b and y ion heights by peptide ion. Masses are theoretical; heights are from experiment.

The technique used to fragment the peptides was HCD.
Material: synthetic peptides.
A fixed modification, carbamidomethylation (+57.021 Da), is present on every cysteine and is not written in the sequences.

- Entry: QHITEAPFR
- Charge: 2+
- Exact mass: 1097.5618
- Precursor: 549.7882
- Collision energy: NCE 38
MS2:
(175.119 21) <y1>; (266.125 15) <b2>; (322.187 1) <y2>; (379.209 8) <b3>; (419.240 17) <y3>; (485.759 4) <y8 2+>; (490.277 58) <y4>; (619.320 22) <y5>;
(720.367 100) <y6>; (833.452 91) <y7>; (970.510 1) <y8>
//

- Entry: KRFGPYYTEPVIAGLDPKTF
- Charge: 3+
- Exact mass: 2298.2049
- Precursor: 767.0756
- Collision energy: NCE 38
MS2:
(166.086 45) <y1>; (267.134 19) <y2>; (285.203 11) <b2>; (293.677 5) <b5 2+>; (375.208 10) <b6 2+>; (395.229 19) <y3>; (456.740 6) <b7 2+>; (489.293 7) <b4>;
(492.282 100) <y4>; (571.785 12) <b9 2+>; (586.346 6) <b5>; (607.309 9) <y5>; (620.311 13) <b10 2+>; (749.409 24) <b6>; (777.414 13) <y7>; (848.451 15) <y8>;
(912.473 19) <b7>; (961.535 12) <y9>; (1013.520 8) <b8>; (1142.563 35) <b9>
//

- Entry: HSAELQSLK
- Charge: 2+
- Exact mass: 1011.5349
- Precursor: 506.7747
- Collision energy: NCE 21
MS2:
(147.113 22) <y1>; (225.098 66) <b2>; (260.197 5) <y2>; (296.135 8) <b3>; (347.229 8) <y3>; (377.180 7) <b7 2+>; (425.178 7) <b4>; (475.287 7) <y4>;
(538.262 7) <b5>; (588.372 7) <y5>; (666.321 6) <b6>; (717.414 13) <y6>; (753.353 13) <b7>; (788.451 69) <y7>; (866.437 18) <b8>; (875.483 100) <y8>
//

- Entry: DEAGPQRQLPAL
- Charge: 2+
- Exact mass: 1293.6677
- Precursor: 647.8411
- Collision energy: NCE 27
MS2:
(132.102 28) <y1>; (203.139 8) <y2>; (245.077 60) <b2>; (300.192 100) <y3>; (316.114 13) <b3>; (373.135 5) <b4>; (413.276 8) <y4>; (441.707 8) <b8 2+>;
(461.777 6) <y8 2+>; (490.288 6) <y9 2+>; (498.249 16) <b9 2+>; (546.775 11) <b10 2+>; (582.294 37) <b11 2+>; (590.328 23) <y11 2+>; (697.436 6) <y6>; (882.406 13) <b8>;
(922.547 11) <y8>; (979.568 17) <y9>; (995.490 91) <b9>
//

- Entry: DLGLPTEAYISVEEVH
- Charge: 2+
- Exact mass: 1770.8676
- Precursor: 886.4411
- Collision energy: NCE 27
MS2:
(156.077 13) <y1>; (229.118 17) <b2>; (255.145 4) <y2>; (286.140 100) <b3>; (384.188 3) <y3>; (399.224 17) <b4>; (513.230 7) <y4>; (612.299 4) <y5>;
(687.333 81) <y12 2+>; (699.331 20) <y6>; (726.367 2) <b7>; (743.875 5) <y13 2+>; (772.386 1) <y14 2+>; (797.404 3) <b8>; (812.415 13) <y7>; (960.467 2) <b9>;
(975.478 13) <y8>; (1046.515 11) <y9>; (1073.551 2) <b10>; (1175.558 6) <y10>; (1276.606 3) <y11>; (1373.658 50) <y12>
//

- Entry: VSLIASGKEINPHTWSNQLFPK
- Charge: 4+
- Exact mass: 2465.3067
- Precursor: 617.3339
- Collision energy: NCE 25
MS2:
(147.113 14) <y1>; (187.108 39) <b2>; (244.166 59) <y2>; (300.192 7) <b3>; (391.234 10) <y3>; (413.276 2) <b4>; (452.235 2) <y11 3+>; (504.318 2) <y4>;
(560.793 3) <y9 2+>; (574.305 2) <b16 3+>; (612.320 17) <b17 3+>; (629.322 9) <y10 2+>; (632.664 4) <y16 3+>; (661.674 13) <y17 3+>; (677.849 10) <y11 2+>; (685.353 58) <y18 3+>;
(723.048 51) <y19 3+>; (734.870 4) <y12 2+>; (760.743 62) <y20 3+>; (789.753 100) <y21 3+>; (791.412 11) <y13 2+>; (833.452 12) <y7>; (855.934 6) <y14 2+>; (948.492 7) <y16 2+>;
(992.008 11) <y17 2+>; (1019.531 10) <y8>; (1027.526 18) <y18 2+>; (1084.068 4) <y19 2+>; (1120.579 10) <y9>
//

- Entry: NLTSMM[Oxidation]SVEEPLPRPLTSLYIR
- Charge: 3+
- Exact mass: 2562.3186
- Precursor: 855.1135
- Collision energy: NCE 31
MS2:
(175.119 53) <y1>; (228.134 61) <b2>; (329.182 19) <b3>; (608.364 15) <y10 2+>; (713.432 86) <y12 2+>; (777.954 53) <y13 2+>; (801.387 15) <b14 2+>; (842.475 71) <y14 2+>;
(892.009 37) <y15 2+>; (935.525 100) <y16 2+>; (1009.043 42) <y17 2+>; (1074.563 31) <y18 2+>; (1118.079 48) <y19 2+>; (1168.603 76) <y20 2+>
//

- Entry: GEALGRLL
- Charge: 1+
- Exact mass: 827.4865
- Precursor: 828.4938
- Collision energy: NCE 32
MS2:
(187.071 11) <b2>; (245.186 10) <y2>; (258.108 60) <b3>; (371.193 16) <b4>; (401.287 5) <y3>; (428.214 6) <b5>; (458.309 9) <y4>; (571.393 4) <y5>;
(584.315 74) <b6>; (642.430 100) <y6>; (697.399 23) <b7>
//

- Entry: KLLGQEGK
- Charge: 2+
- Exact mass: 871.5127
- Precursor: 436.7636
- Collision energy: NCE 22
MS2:
(147.113 5) <y1>; (204.134 30) <y2>; (242.186 15) <b2>; (333.177 3) <y3>; (355.270 8) <b3>; (372.716 3) <y7 2+>; (461.235 3) <y4>; (518.257 28) <y5>;
(631.341 100) <y6>; (669.393 28) <b6>; (726.414 8) <b7>; (744.425 96) <y7>
//

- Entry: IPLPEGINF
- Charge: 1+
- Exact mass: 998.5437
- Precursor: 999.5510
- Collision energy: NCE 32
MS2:
(211.144 18) <b2>; (280.129 9) <y2>; (324.228 5) <b3>; (421.281 4) <b4>; (450.235 1) <y4>; (550.324 9) <b5>; (607.345 21) <b6>; (676.330 100) <y6>;
(720.429 13) <b7>; (789.414 10) <y7>; (834.472 7) <b8>; (886.467 13) <y8>
//